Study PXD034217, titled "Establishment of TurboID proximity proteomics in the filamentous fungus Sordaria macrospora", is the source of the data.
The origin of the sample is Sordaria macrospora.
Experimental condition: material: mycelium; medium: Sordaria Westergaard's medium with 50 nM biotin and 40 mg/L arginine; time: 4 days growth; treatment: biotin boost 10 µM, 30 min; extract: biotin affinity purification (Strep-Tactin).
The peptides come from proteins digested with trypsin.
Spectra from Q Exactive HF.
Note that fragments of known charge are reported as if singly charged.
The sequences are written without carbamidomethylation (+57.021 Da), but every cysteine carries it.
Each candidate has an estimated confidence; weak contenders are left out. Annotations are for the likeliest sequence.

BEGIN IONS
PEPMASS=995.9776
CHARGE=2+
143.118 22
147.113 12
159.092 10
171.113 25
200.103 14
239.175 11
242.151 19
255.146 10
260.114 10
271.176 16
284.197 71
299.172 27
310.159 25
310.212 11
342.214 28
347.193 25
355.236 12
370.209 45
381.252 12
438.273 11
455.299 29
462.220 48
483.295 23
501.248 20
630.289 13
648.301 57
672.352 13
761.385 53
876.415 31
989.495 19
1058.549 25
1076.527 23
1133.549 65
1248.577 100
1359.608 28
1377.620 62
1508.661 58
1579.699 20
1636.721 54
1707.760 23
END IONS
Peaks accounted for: 1248.577 y11; 284.197 b3; 1133.549 y10; 1377.620 y12; 1508.661 y13; 648.301 y5; 1636.721 y15; 761.385 y6; 462.220 y4; 876.415 y7; 455.299 a6; 1359.608 y12-H2O; 171.113 b2; 347.193 y3; 1076.527 y9; 483.295 b6; 1707.760 y16; 143.118 a2; 1579.699 y14; 242.151 int IAG; 989.495 y8; 200.103 int AGA; 630.289 y5-H2O; 355.236 b4; 147.113 y1; 159.092 imm. W
Proposed peptides:
- GIIAGAMEN[Deamidated]GSLDLWDAEK | 0.99
Mods: deamidation on N9
Elemental formula: C86H135N21O31S
Monoisotopic mass: 1989.9354 Da
Explained intensity: 78%
Bond coverage: 16 of 18
Source protein: Protein transport protein SEC31 (SMACR_06728, A0A8S8ZL78)
Residues: 85-103
Taxon: Sordaria macrospora
Neutral mass: 1989.941 Da
Order not shown by the fragments: G1-I2, A17-E18